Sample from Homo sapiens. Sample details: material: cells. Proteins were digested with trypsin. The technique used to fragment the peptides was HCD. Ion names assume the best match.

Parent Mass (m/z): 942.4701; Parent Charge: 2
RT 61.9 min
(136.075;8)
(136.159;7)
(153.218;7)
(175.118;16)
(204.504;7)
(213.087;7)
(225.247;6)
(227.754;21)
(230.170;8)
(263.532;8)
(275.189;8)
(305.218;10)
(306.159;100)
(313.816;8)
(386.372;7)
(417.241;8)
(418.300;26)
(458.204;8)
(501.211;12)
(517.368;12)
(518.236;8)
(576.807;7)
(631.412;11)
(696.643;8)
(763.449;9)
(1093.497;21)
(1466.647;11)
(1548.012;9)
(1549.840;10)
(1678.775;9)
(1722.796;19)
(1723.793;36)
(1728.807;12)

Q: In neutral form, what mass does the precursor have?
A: 1882.926 Da; that is (m/z − 1.00728) times 2.

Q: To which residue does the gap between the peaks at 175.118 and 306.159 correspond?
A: The observed gap, 131.041, agrees with the residue mass of methionine (M), 131.040.

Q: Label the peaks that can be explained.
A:
  306.159 y2
  418.300 b1
  1093.497 y9
  175.118 y1
  517.368 b2
  501.211 y4-NH3
  631.412 b3
  1466.647 y12
  518.236 y4
  213.087 int. PD

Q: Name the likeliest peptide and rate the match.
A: (+304.21)-LVNC(+57.02)PETFTPDMR, probability 99%

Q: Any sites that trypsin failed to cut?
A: None were missed.

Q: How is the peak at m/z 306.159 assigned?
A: The peak at m/z 306.159 is y2: the last 2 residues (MR), charge 1+.

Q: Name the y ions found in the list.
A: y1, y2, y4, y9 and y12.

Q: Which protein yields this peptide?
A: Pyruvate dehydrogenase phosphatase regulatory subunit, mitochondrial (PDPR, Q8NCN5), residues 354 to 366.